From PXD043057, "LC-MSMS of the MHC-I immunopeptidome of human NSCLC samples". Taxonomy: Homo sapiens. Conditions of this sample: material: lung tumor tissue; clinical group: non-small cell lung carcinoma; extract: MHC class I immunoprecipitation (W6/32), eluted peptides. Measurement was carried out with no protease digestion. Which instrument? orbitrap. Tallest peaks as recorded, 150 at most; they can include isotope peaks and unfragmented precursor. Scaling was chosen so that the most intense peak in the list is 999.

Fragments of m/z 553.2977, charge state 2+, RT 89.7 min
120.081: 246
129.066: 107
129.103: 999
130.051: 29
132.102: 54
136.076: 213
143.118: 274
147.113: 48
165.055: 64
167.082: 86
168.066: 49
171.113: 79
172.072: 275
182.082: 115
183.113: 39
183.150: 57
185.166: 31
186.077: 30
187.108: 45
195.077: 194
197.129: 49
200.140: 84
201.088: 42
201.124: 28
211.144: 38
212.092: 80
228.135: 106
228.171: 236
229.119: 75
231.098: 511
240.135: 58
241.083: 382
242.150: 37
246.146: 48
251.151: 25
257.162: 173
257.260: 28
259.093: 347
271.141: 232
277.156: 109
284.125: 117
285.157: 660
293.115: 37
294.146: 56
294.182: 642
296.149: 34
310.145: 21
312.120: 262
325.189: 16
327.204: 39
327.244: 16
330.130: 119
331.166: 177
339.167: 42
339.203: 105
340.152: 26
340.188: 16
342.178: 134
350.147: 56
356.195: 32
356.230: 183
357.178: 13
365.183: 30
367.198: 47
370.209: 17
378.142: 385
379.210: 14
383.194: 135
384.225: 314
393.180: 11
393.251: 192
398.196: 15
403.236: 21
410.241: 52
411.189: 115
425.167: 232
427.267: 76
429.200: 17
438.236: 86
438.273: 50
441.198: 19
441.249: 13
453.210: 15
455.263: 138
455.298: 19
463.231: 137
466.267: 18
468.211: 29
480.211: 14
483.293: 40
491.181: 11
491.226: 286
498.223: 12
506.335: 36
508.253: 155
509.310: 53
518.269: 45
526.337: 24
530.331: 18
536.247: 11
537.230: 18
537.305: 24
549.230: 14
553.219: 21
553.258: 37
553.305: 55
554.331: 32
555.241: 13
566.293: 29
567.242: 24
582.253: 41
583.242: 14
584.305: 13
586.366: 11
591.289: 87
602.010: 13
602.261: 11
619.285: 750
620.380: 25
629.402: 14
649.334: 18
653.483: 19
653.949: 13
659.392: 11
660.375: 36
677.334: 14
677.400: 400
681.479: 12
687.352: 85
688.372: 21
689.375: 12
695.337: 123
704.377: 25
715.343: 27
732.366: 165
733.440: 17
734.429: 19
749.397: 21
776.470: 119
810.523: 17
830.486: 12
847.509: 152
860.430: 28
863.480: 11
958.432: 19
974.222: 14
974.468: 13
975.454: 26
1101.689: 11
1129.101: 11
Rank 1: EEAVGNIVKF, firm, 99%
Molecular formula: C50H80N12O16
Calculated monoisotopic mass: 1104.5815 Da
Matched intensity: 39%
Cleavages seen: 7 of 9
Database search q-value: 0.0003
Neutral mass: 1104.581 Da
Assignments:
  120.081 immonium F
  228.135 internal AVG
  231.098 a2+
  241.083 b2-H2O+
  259.093 b2+
  271.141 internal VGN
  277.156 y2-NH3+
  285.157 internal GNI
  294.182 y2+
  312.120 b3-H2O+
  327.204 internal NIV
  330.130 b3+
  339.203 y6++
  342.178 internal AVGN
  357.178 internal EAVG
  384.225 internal VGNI
  393.251 y3+
  411.189 b4-H2O+
  429.200 b4+
  455.298 internal NIVK
  468.211 b5-H2O+
  506.335 y4+
  582.253 b6-H2O+
  583.242 b6-NH3+
  620.380 y5+
  660.375 y6-NH3+
  677.400 y6+
  695.337 b7-H2O+
  776.470 y7+
  830.486 y8-NH3+
  847.509 y8+